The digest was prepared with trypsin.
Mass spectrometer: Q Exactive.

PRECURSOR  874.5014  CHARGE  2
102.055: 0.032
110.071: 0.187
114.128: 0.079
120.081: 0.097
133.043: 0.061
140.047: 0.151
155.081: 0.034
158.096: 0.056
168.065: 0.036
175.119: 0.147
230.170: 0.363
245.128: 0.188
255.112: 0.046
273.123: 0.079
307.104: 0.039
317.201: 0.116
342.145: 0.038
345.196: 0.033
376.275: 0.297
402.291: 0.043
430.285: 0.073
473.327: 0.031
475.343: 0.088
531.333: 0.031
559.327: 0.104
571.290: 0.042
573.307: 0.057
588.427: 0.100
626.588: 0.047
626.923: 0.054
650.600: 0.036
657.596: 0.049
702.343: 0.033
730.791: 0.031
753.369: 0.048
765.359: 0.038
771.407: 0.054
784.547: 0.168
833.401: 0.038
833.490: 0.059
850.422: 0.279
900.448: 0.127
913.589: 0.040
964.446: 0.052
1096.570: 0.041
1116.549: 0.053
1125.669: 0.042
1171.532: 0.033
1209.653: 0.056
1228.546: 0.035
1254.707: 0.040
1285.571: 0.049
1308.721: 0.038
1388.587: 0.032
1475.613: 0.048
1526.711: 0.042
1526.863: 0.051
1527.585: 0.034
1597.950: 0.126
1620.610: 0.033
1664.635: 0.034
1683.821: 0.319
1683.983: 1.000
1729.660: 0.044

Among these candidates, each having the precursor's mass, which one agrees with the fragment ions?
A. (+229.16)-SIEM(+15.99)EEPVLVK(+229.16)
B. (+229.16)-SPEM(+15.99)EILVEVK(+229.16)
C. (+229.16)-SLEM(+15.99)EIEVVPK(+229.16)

Best fit: A

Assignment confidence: confident
Assigned peaks:
m/z 376.275: y1 +K(+229.16)
m/z 475.343: y2 +V
m/z 588.427: y3 +L
m/z 784.547: y5 +PV
m/z 913.589: y6 +E
m/z 317.201: b1 +(+229.16)-S
m/z 430.285: b2 +I
m/z 559.327: b3 +E
m/z 964.446: b6 +M(+15.99)EE
m/z 1125.669: y8-CH4SO
m/z 1254.707: y9-CH4SO
m/z 771.407: b5-CH4SO
m/z 900.448: b6-CH4SO
m/z 1096.570: b8-CH4SO
m/z 1209.653: b9-CH4SO
m/z 1308.721: b10-CH4SO
m/z 402.291: a2
m/z 531.333: a3
m/z 102.055: imm(E)
m/z 230.170: tag ion